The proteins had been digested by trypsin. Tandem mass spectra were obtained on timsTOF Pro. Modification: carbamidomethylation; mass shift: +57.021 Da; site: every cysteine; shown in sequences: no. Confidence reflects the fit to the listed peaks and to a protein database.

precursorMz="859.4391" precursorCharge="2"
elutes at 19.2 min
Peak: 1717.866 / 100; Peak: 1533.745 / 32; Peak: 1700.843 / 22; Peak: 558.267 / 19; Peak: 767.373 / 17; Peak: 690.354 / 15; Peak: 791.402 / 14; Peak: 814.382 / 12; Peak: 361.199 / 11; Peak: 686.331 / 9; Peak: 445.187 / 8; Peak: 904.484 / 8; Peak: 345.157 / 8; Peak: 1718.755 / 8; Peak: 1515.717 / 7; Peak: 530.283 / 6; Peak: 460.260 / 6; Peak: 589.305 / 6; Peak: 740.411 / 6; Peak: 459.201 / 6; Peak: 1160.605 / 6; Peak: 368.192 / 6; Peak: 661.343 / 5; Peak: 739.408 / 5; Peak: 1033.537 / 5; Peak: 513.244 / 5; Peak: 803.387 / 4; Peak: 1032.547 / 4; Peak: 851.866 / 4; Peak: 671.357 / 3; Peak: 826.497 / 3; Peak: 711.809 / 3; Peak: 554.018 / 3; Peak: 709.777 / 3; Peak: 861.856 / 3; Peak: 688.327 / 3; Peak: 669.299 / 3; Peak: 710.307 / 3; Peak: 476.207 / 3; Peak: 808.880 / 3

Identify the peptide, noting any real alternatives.
IACNVQQLTTEVWR (prob. 99%)

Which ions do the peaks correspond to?
345.157 b_3, 361.199 y_2, 445.187 int ACNV, 459.201 b_4, 460.260 y_3, 558.267 b_5, 589.305 y_4, 669.299 b_6-17, 686.331 b_6, 690.354 y_5, 767.373 y_12(2+), 791.402 y_6, 814.382 b_7, 904.484 y_7, 1032.547 y_8, 1160.605 y_9, 1515.717 y_12-18, 1533.745 y_12, 1717.866 parent

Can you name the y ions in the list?
y2, y3, y4, y5, y6, y7, y8, y9 and y12.

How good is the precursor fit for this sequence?
Against the calculated m/z of 859.4381, the error is +1.1 ppm.

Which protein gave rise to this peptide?
Beige protein homolog 1 (BPH1, P25356), residues 1840 to 1853.

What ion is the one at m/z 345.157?
The ion at m/z 345.157 is b_3, corresponding to the first 3 residues (IAC), charge 1+.